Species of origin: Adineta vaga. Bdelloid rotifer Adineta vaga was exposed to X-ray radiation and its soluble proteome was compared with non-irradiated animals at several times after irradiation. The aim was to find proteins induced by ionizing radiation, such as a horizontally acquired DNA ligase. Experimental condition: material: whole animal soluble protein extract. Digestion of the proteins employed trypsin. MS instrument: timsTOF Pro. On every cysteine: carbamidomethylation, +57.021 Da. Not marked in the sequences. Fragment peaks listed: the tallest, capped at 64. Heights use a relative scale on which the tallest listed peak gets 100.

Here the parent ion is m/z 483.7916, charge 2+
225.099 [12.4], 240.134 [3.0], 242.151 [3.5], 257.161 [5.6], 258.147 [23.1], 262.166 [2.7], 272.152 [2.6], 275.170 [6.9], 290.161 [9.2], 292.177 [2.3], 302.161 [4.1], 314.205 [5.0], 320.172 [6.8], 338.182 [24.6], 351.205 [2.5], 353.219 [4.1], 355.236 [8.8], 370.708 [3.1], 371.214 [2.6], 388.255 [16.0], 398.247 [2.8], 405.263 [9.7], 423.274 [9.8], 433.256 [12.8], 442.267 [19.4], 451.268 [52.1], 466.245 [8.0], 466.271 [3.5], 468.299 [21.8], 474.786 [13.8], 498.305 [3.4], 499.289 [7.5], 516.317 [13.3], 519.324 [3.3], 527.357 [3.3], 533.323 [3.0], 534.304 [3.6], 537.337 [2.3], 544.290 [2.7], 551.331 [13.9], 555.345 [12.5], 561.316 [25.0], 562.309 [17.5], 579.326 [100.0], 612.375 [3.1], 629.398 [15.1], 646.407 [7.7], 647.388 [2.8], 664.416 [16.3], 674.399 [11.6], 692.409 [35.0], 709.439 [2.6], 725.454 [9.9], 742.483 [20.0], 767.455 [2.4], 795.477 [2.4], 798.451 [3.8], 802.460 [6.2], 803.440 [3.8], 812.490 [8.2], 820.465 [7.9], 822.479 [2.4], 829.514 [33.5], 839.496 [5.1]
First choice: HSLIQIQK [0.99]
Mods: none | Chemical formula: C43H75N13O12 | Theoretical neutral mass: 965.5658 Da | Bond coverage: 7 of 7 | Neutral mass: 965.569 Da | Residues whose order the peaks leave open: none
Marked peaks: [(225.099, "b2+"), (242.151, "int IQ"), (257.161, "y2-H2O+"), (258.147, "y2-NH3+"), (275.170, "y2+"), (290.161, "b5++"), (314.205, "int SLI"), (320.172, "b3-H2O+"), (338.182, "b3+"), (355.236, "int LIQ"), (388.255, "y3+"), (423.274, "a4+"), (433.256, "b4-H2O+"), (442.267, "int SLIQ"), (451.268, "b4+"), (474.786, "prec-H2O++"), (498.305, "y4-H2O+"), (499.289, "y4-NH3+"), (516.317, "y4+"), (551.331, "a5+"), (561.316, "b5-H2O+"), (579.326, "b5+"), (612.375, "y5-NH3+"), (629.398, "y5+"), (664.416, "a6+"), (674.399, "b6-H2O+"), (692.409, "b6+"), (725.454, "y6-NH3+"), (742.483, "y6+"), (802.460, "b7-H2O+"), (803.440, "b7-NH3+"), (812.490, "y7-NH3+"), (820.465, "b7+"), (829.514, "y7+")]